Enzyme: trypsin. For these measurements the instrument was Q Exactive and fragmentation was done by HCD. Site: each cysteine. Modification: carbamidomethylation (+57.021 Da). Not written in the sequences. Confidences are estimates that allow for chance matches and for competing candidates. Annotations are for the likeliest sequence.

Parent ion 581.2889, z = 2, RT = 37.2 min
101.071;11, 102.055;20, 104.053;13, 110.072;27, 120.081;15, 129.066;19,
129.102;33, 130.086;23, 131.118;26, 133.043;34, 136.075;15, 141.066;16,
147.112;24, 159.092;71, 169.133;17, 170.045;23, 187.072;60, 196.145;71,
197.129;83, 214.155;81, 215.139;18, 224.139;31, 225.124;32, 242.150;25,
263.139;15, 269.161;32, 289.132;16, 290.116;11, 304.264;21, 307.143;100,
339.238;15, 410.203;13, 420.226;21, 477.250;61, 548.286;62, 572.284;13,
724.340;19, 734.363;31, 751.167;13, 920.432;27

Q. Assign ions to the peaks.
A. 147.112: y1+ +K | 307.143: y2+ +C | 420.226: y3+ +L | 477.250: y4+ +G | 548.286: y5+ +A | 734.363: y6+ +W | 920.432: y8+ +GE | 242.150: b2+ +QL | 129.102: y1-H2O+ | 130.086: y1-NH3+ | 289.132: y2-H2O+ | 290.116: y2-NH3+ | 224.139: b2-H2O+ | 225.124: b2-NH3+ | 410.203: b4-H2O+ | 724.340: b7-H2O+ | 101.071: a1+ | 214.155: a2+ | 572.284: parent-H2O++ | 129.066: int. AG | 187.072: int. GE | 102.055: imm. E | 133.043: imm. C(cam) | 159.092: imm. W

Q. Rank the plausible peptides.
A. QLGEWAGLCK (confident)

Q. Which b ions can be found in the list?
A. b2.

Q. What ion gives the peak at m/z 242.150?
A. m/z 242.150 is labelled b2+, which refers to the first 2 residues (QL), charge 1+.